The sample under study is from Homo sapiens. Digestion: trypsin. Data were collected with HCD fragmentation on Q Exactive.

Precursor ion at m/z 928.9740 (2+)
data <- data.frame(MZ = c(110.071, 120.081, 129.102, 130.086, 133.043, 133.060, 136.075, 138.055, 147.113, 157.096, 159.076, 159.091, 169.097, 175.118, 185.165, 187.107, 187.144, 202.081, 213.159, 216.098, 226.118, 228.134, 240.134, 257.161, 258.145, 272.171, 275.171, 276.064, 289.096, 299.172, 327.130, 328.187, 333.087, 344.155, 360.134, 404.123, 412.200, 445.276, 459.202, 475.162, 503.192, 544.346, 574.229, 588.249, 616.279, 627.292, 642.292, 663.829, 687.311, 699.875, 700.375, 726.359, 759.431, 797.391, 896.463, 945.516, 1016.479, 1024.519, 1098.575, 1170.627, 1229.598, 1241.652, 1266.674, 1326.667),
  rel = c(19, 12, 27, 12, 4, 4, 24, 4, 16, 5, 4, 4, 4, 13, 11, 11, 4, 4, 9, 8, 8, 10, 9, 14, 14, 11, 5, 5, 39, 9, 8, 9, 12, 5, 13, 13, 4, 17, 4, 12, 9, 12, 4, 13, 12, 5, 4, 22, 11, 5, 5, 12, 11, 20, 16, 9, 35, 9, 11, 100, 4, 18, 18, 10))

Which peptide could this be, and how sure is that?
* VLDC(cam)GAAPGAWSQVAVQK | 99%

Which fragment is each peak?
129.102	y1-H2O
130.086	y1-NH3
133.043	immonium C(cam)
147.113	y1
159.091	immonium W
185.165	a2
213.159	b2
226.118	internal APG
240.134	internal AAP
257.161	y2-H2O
258.145	y2-NH3
275.171	y2
289.096	internal C(cam)GA
299.172	internal QVA
328.187	b3
333.087	internal DC(cam)G
360.134	internal C(cam)GAA
404.123	internal DC(cam)GA
412.200	internal PGAW
445.276	y4
544.346	y5
616.279	b6
627.292	internal PGAWSQ
687.311	b7
759.431	y7
945.516	y8
1170.627	y11
1241.652	y12

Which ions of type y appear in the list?
y1, y2, y4, y5, y7, y8, y11 and y12.

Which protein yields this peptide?
rRNA methyltransferase 2, mitochondrial (MRM2, Q9UI43), residues 76 to 93.

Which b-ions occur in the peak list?
b2, b3, b6 and b7.